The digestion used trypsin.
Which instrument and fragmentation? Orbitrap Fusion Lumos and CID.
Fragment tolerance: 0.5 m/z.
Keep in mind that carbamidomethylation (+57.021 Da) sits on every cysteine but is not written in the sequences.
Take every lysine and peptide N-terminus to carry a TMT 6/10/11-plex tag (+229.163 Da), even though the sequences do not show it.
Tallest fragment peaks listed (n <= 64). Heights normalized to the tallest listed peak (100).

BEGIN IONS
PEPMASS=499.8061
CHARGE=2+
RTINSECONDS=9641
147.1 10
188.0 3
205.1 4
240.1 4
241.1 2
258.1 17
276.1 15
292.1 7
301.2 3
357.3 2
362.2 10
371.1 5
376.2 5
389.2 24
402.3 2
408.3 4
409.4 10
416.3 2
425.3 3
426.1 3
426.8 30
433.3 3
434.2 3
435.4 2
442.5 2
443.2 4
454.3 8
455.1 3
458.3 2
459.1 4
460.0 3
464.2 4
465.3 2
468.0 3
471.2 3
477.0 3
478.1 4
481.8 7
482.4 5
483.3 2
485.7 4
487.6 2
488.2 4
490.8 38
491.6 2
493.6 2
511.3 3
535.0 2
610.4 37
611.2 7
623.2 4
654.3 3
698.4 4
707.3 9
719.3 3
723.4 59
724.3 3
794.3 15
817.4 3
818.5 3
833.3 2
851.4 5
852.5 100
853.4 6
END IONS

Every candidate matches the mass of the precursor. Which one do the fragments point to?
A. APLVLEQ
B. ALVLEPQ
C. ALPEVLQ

Select A (APLVLEQ).

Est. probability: 98%
Fragment matches: 147.1 (y1) | 258.1 (y2-H2O) | 276.1 (y2) | 301.2 (b1) | 371.1 (y3-H2O) | 389.2 (y3) | 471.2 (y4-NH3) | 488.2 (y4) | 490.8 (precursor-H2O++) | 511.3 (b3) | 610.4 (b4) | 698.4 (y6) | 723.4 (b5) | 724.3 (b5 13C) | 852.5 (b6) | 853.4 (b6 13C)